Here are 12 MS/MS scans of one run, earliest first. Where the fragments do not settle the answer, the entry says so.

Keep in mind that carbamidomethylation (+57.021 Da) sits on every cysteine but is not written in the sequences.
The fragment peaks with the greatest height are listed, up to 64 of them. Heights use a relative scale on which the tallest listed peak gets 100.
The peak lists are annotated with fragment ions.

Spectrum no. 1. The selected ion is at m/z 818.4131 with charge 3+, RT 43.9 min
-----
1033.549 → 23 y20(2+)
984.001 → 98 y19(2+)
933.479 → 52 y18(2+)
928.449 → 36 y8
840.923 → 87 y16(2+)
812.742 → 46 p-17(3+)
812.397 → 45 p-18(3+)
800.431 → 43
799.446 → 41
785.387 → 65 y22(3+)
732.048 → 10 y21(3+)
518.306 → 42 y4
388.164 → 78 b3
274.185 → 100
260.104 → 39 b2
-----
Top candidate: VCQVTGKGPVTGNNISHAN[Deamidated]NKTR 80%; or VCQVTGKGPVTGNNISHANN[Deamidated]KTR 5%
Source protein: Large ribosomal subunit protein bL28 (rpmB, Q88C99)
Taxon: Pseudomonas putida

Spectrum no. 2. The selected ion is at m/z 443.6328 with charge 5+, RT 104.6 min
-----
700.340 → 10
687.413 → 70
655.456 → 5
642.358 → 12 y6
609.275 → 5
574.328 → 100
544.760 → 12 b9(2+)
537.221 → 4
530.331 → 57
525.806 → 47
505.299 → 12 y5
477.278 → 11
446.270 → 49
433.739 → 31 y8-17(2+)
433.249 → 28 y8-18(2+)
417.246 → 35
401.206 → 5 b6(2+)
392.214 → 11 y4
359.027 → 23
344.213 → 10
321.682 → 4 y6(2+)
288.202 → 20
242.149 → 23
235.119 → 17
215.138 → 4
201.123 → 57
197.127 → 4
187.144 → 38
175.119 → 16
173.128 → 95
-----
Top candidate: CKRQDLTGEEIQLHLSTGK selected as M+1 65%; or CKRQDLASEEIQLHLSTGK selected as M+1 20%

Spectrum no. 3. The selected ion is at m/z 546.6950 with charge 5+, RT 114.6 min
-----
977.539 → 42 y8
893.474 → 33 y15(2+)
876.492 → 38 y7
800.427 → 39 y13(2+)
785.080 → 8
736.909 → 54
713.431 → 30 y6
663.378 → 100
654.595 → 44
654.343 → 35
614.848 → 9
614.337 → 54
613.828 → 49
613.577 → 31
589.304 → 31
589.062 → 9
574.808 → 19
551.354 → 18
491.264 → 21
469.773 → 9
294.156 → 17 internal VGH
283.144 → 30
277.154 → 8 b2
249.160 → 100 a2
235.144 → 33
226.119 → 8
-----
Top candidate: IYVGHGITTSVEDKHITYALRPEK selected as M+2 90%
Source protein: Spermidine/putrescine import ATP-binding protein PotA (spuF, Q88CK1)
Taxon: Pseudomonas putida
Residues whose order the peaks leave open: I1-Y2, V3-T9, S10-V11, E12-I16, A19-K24

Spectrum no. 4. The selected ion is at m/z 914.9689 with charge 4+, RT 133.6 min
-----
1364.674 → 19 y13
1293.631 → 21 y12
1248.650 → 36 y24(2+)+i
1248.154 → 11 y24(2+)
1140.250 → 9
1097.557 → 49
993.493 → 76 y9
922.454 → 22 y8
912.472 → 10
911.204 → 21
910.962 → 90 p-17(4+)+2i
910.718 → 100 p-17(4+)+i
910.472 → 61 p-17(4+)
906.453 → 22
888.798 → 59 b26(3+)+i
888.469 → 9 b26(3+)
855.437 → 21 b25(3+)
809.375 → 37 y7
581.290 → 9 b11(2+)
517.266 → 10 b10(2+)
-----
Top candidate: HTKPNPMAGVQGGIVEKEAPLHASNVAIFNGETNK selected as M+1 50%

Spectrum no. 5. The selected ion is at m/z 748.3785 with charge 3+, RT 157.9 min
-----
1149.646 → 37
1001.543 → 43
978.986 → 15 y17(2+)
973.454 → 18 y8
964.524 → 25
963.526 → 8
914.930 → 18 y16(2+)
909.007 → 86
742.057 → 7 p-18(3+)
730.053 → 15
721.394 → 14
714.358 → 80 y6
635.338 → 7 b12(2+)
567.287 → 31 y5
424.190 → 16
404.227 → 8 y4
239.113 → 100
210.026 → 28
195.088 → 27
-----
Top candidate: ATLKDGRELVADCVFYATGR selected as M+1 80%; or ATLKDGRVLEADCVFYATGR selected as M+1 10%

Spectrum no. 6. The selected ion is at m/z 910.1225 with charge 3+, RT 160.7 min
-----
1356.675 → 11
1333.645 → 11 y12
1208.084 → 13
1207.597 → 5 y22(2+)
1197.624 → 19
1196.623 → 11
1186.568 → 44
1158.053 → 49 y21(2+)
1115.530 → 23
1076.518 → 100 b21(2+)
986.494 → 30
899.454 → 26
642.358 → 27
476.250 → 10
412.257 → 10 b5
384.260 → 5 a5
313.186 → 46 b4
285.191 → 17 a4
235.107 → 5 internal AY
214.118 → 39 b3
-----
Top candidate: GGVVVYPTDSAYALGCQIGDKSAIER selected as M+2 60%

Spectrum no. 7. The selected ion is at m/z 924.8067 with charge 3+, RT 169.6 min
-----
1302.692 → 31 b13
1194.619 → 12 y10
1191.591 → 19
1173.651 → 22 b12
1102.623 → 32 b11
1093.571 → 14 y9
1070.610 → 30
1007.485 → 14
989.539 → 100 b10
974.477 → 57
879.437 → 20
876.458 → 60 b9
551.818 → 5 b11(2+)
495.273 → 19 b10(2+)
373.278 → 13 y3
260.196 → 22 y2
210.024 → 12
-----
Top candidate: AIVHPATGEILAECNTEM[Oxidation]TTELLIK selected as M+2 90%
Source protein: DNA-directed RNA polymerase subunit beta (rpoB, Q88QP2)
Taxon: Pseudomonas putida
Residues whose order the peaks leave open: A1-E9, C14-N15, E17-L22, I24-K25

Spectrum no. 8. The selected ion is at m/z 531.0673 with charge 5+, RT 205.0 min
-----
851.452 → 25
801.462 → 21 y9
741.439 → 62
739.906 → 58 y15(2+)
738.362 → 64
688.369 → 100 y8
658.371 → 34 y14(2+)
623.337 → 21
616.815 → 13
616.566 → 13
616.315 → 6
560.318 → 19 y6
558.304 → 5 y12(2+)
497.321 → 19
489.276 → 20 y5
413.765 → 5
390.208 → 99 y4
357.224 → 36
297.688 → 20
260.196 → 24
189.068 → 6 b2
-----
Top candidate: GMGN[Deamidated]GDNFKHLYSLADKLGAAVGASR selected as M+1 75%; or GMGNGDN[Deamidated]FKHLYSLADKLGAAVGASR selected as M+1 15%
Source protein: Electron transfer flavoprotein subunit alpha (etfA, Q88F97)
Taxon: Pseudomonas putida

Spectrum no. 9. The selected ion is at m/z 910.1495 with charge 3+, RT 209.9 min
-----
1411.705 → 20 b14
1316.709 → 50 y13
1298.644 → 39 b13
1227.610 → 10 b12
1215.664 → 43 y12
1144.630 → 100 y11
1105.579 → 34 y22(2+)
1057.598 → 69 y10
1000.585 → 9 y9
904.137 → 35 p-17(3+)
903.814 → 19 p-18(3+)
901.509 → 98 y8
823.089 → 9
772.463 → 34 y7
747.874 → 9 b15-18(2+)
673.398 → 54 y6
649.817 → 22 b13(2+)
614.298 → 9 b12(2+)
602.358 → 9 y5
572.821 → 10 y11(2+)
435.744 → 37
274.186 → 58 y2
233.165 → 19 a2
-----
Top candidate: LFGSIGTHDIADALTASGVEVAKAEVR selected as M+1 99%
Source protein: Large ribosomal subunit protein bL9 (rplI, Q88DF1)
Taxon: Pseudomonas putida
Residues whose order the peaks leave open: L1-I5, G6-D12, K23-E25, V26-R27

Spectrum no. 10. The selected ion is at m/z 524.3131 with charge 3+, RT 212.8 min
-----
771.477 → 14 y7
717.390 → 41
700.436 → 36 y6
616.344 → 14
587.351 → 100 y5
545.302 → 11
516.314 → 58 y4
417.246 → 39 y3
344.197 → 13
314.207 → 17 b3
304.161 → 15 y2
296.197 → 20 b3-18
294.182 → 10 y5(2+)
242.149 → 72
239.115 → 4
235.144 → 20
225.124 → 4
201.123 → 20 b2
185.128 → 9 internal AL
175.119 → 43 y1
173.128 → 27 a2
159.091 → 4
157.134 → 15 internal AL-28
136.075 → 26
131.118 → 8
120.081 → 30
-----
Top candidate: ISLLPSSTALAVLER selected as M+1 99%
Source protein: ParA family protein (PP_4334, Q88EW8)
Taxon: Pseudomonas putida
Residues whose order the peaks leave open: I1-S2, L4-T8

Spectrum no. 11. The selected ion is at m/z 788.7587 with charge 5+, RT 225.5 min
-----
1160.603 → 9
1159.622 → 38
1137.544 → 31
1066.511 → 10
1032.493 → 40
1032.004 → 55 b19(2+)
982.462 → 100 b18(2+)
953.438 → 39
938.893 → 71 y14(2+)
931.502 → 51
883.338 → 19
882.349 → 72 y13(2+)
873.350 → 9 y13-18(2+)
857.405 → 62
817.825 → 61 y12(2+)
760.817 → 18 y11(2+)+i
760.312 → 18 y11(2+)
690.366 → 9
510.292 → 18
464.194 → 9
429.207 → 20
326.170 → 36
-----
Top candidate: KSPYSMDANLLHISYEGGVLEDTWTEHEEDMWR selected as M+1 60%

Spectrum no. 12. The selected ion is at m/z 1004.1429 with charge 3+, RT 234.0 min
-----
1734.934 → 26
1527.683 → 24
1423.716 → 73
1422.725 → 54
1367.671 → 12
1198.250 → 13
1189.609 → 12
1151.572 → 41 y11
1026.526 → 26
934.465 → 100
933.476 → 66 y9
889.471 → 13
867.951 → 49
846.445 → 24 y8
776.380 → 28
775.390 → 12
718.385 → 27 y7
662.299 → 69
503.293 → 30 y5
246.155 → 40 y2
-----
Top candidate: TWAESNQLADLAALCSQFASQSQSGIAR 50%; or AWAESNQLADLAALCDQFASQSQSGIAR selected as M+2 5%

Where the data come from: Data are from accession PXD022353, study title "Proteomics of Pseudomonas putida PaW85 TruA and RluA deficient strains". Source organism: Pseudomonas putida KT2440. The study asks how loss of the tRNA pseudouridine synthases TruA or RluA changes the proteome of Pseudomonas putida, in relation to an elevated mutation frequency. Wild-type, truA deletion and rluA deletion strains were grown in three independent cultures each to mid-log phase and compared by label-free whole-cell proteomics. Sample conditions: strain: PaW85 (KT2440 isogenic); material: whole cells; genotype: rluA deletion; medium: M9 glucose + casamino acids; time: mid-log phase. Peptides were generated by digestion with trypsin. Acquisition was done on LTQ Orbitrap XL.